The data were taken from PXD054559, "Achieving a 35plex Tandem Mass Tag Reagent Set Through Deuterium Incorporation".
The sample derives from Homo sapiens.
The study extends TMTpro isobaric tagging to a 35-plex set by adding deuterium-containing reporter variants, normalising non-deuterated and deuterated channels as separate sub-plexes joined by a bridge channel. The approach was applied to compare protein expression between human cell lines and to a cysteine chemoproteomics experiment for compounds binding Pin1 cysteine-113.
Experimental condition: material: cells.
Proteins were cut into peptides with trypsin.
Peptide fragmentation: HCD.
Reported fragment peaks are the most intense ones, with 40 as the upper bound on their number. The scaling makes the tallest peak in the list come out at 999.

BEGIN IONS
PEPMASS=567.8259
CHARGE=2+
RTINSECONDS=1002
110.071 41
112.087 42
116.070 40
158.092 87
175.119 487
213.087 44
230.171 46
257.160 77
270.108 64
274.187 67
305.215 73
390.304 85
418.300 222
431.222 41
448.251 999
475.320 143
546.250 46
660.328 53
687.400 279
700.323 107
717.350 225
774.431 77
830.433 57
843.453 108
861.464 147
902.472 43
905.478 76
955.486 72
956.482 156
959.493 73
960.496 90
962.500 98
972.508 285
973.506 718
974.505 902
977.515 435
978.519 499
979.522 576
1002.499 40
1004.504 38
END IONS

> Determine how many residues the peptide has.
Residues: 8.

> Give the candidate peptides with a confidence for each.
#1 (tmtpro)-LGPDSSVR | very high, 99%

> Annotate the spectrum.
112.087 (immonium R-NH3) | 158.092 (y1-NH3) | 175.119 (y1) | 213.087 (int PD) | 257.160 (y2-NH3) | 270.108 (int GPD) | 274.187 (y2) | 305.215 (tag ion) | 390.304 (a1) | 418.300 (b1) | 431.222 (y4-NH3) | 448.251 (y4) | 475.320 (b2) | 546.250 (y5-NH3) | 660.328 (y6) | 687.400 (b4) | 700.323 (y7-NH3) | 717.350 (y7) | 774.431 (b5) | 843.453 (b6-H2O) | 861.464 (b6)

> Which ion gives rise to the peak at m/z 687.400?
The annotation at m/z 687.400 is b4, which stands for the first 4 residues (LGPD), charge 1+.

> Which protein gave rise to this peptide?
E3 ubiquitin-protein ligase HECTD1 (HECTD1, Q9ULT8), residues 1464 to 1471.